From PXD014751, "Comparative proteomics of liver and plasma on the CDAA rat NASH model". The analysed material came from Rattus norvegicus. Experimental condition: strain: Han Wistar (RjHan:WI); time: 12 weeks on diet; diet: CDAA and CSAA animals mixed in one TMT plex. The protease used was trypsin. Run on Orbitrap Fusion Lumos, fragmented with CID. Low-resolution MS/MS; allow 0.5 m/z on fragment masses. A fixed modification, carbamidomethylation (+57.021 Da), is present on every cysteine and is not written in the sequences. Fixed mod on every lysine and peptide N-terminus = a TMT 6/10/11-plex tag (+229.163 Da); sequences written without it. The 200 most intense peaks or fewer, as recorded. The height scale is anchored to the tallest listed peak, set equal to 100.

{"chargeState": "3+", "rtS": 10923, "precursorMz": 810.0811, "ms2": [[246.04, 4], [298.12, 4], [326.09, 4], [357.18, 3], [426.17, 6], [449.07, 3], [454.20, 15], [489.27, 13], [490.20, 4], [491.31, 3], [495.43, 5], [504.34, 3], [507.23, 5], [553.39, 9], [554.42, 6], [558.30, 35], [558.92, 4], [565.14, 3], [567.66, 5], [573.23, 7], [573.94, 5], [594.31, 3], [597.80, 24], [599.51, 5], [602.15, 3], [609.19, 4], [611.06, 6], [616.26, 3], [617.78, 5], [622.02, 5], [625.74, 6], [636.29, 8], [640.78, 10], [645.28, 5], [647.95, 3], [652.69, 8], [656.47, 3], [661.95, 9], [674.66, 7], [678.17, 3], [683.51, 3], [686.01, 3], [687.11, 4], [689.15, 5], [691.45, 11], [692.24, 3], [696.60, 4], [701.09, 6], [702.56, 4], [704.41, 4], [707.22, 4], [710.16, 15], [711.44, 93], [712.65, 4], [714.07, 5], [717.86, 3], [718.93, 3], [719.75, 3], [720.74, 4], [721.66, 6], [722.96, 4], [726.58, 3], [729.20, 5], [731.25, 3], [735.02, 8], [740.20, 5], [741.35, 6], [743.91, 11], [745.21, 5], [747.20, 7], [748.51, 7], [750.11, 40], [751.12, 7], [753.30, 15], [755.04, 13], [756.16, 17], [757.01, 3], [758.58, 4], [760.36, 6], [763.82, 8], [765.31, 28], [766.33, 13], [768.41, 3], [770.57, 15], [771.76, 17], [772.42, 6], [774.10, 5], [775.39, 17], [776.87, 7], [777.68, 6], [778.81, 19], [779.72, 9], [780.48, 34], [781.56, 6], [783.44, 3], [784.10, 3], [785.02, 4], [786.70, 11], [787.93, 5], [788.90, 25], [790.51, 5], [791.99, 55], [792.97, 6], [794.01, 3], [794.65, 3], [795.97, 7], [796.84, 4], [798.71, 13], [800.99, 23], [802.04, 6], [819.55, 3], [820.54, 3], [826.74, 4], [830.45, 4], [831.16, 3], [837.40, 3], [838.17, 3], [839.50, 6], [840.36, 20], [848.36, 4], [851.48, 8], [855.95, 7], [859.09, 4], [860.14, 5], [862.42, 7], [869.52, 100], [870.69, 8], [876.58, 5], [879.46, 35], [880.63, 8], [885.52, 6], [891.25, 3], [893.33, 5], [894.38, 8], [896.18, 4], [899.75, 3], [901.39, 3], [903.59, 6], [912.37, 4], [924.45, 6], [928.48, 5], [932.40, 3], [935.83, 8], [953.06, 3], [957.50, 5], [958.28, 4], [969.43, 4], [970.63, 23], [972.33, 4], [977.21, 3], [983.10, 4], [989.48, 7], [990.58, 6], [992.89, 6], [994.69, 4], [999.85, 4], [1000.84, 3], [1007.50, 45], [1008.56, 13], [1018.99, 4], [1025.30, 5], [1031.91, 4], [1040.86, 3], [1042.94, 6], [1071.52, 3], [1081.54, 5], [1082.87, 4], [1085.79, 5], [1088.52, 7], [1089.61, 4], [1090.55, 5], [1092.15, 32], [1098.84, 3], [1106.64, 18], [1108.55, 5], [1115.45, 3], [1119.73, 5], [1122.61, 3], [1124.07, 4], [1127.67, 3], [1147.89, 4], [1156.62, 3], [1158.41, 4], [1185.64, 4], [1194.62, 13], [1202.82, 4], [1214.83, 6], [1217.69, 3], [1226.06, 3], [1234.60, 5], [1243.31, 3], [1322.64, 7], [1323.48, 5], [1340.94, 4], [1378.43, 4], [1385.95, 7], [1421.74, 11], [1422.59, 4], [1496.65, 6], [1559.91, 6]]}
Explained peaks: y4 at 489.27; y4 iso1 at 490.20; b3 at 558.30; b9²⁺ at 597.80; y5 at 636.29; b10²⁺ at 661.95; b11²⁺ at 711.44; y6 at 750.11; y6 iso1 at 751.12; b12²⁺ at 775.39; y13²⁺ at 780.48; b13²⁺ at 840.36; b6 at 869.52; b6 iso1 at 870.69; y7 at 879.46; y7 iso1 at 880.63; b15²⁺ at 970.63; y8 at 1007.50; y8 iso1 at 1008.56; b8 at 1081.54; b17²⁺ at 1092.15; y9 at 1106.64; b9 at 1194.62; y10 at 1234.60; b10 at 1322.64; b10 iso1 at 1323.48; b11 at 1421.74; b11 iso1 at 1422.59
Best hit: DNVPTLPDIQVQENFNEAR
Match confidence: 99%
Modified residues: only the fixed ones
Calculated mass: 2427.2233 Da
Error: -0.8 ppm
Explained intensity: 38%
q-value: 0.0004
Termini: one end was not made by the enzyme
Order not shown by the fragments: D1-V3, P4-L6, P7-D8, N16-E17, A18-R19